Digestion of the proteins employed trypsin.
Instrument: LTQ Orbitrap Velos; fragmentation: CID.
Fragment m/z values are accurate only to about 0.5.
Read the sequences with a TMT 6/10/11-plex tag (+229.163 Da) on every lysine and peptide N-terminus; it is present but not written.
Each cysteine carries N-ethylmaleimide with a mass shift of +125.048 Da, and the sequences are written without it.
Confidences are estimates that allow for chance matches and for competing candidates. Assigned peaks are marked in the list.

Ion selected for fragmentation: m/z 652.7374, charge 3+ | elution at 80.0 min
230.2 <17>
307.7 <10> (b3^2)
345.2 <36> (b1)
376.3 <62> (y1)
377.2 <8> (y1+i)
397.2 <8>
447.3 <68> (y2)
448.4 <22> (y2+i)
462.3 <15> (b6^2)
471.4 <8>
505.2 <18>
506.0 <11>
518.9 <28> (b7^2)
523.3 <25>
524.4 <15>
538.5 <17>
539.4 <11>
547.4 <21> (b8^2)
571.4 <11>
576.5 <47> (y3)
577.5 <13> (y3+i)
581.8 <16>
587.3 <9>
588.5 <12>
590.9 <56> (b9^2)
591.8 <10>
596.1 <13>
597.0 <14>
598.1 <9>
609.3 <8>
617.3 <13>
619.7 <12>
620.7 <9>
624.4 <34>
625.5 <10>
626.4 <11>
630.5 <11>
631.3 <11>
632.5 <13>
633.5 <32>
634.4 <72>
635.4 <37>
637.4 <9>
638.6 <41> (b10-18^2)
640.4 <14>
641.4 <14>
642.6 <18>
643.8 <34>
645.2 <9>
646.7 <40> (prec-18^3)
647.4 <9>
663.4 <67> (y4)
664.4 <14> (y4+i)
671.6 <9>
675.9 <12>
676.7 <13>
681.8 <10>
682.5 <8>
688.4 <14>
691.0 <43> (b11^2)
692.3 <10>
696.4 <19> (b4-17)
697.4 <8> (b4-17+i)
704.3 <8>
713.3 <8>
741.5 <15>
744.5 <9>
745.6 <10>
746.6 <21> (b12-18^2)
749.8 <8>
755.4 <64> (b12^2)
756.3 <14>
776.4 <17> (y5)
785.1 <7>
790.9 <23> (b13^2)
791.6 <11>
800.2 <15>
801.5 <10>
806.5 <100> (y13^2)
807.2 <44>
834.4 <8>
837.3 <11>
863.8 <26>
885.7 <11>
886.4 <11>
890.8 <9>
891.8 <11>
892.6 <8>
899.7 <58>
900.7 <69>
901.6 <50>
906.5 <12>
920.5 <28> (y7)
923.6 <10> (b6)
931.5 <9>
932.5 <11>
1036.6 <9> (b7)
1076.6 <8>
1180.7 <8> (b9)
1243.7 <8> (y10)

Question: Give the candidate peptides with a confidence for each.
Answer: DLRVPLIGSLSEAK [very strong, 99%]

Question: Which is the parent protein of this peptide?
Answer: Glutaminyl-peptide cyclotransferase-like protein (Qpctl, Q8BH73), residues 68 to 81.